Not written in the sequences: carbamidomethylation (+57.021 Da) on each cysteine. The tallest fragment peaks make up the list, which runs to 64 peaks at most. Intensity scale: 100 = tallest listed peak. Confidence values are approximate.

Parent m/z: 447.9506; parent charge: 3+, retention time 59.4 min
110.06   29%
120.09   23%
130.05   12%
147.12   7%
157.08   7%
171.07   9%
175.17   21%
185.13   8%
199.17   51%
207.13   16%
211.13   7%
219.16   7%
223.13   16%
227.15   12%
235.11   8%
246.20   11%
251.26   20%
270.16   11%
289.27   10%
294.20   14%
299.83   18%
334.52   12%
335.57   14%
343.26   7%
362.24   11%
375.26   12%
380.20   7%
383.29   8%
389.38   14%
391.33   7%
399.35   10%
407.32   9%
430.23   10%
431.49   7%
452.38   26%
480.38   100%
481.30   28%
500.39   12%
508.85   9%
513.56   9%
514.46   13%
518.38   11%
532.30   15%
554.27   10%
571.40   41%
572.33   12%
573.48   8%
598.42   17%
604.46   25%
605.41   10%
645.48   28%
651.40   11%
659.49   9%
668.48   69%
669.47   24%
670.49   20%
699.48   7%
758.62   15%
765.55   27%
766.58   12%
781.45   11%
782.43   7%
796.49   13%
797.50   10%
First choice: RLPLPPPPLVSR
Posterior probability: 0.99
Close rivals: -
Modified residues: none
Chemical formula: C63H108N18O14
Bonds covered: 6 of 11
Protein match: C3H1-type domain-containing protein (TGME49_247450, A0A125YQ84)
Measured neutral mass: 1340.830 Da
Residues whose order the peaks leave open: R1-L2, P3-L4, P8-S11
What each peak is:
* 175.17 = y1
* 571.40 = y5
* 668.48 = y6
* 765.55 = y7
* 383.29 = y7^2+
* 270.16 = b2
* 480.38 = b4
* 289.27 = b5^2+
* 157.08 = y1-H2O
* 343.26 = y3-H2O
* 452.38 = a4
* 481.30 = b4 M+1
* 572.33 = y5 M+1
* 669.47 = y6 M+1
* 766.58 = y7 M+1

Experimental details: Material from Toxoplasma gondii was analysed. Digestion enzyme: trypsin. Instrument: Orbitrap Eclipse. Fragment tolerance: 0.5 m/z.